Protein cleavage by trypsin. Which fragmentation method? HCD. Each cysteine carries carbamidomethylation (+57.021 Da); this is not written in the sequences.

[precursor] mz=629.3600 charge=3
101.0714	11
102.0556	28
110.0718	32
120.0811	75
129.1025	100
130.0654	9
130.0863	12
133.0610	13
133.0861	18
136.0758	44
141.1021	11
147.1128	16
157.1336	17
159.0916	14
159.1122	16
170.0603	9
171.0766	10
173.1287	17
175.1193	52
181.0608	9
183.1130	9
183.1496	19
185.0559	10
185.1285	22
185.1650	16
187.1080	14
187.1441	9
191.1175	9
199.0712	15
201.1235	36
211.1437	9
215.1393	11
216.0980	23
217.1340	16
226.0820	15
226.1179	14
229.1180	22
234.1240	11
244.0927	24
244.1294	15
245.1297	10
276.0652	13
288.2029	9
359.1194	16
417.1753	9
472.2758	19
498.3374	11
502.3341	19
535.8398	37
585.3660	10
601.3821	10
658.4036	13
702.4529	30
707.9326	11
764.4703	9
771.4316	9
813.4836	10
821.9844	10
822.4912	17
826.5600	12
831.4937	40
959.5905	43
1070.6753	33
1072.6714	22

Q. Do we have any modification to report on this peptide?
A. None.

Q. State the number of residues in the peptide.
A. Peptide length = 16 residues.

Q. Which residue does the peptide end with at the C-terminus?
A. That is arginine (R).

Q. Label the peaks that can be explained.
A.
175.1193 y1 +R
288.2029 y2 +L
502.3341 y4 +TL
702.4529 y6 +SL
831.4937 y7 +E
959.5905 y8 +K
1072.6714 y9 +I
658.4036 y11(2+) +DK
707.9326 y12(2+) +V
764.4703 y13(2+) +L
821.9844 y14(2+) +D
244.0927 b2 +NE
359.1194 b3 +D
813.4836 y7-H2O
226.0820 b2-H2O
216.0980 a2
102.0556 imm. E
822.4912 y14(2+) M+1

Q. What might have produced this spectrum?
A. NEDLVDKIKESLTLLR
How sure: very high, 99%